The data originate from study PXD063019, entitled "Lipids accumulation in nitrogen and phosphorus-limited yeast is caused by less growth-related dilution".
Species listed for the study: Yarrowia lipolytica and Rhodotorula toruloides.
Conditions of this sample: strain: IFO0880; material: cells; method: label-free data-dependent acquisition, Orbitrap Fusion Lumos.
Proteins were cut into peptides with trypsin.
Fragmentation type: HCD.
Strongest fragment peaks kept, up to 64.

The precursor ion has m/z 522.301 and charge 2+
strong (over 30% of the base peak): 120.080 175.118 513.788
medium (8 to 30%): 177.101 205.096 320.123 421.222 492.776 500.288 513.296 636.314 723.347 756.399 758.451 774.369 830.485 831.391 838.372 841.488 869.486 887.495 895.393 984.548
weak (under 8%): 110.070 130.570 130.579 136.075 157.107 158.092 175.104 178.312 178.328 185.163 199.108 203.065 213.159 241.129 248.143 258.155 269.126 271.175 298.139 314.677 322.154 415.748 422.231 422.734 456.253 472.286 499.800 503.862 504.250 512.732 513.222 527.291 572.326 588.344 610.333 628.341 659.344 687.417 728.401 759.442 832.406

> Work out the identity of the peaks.
513.79: precursor-NH3++, 175.12: y_1, 756.40: b_7, 869.49: b_8, 887.50: y_8, 758.45: y_7, 500.29: y_4-NH3, 513.30: precursor-H2O++, 841.49: a_8, 588.34: y_5, 527.29: b_5, 628.34: b_6, 157.11: y_1-H2O, 158.09: y_1-NH3, 271.18: y_2-NH3, 269.13: b_2-NH3, 610.33: b_6-H2O, 687.42: y_6, 456.25: b_4, 728.40: a_7, 258.16: a_2, 314.68: b_6++

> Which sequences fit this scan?
REAVATQLR - confident, 99%

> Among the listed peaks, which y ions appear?
y1, y5, y6, y7 and y8.

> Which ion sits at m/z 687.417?
The peak at m/z 687.417 is y_6: the last 6 residues (VATQLR), charge 1+.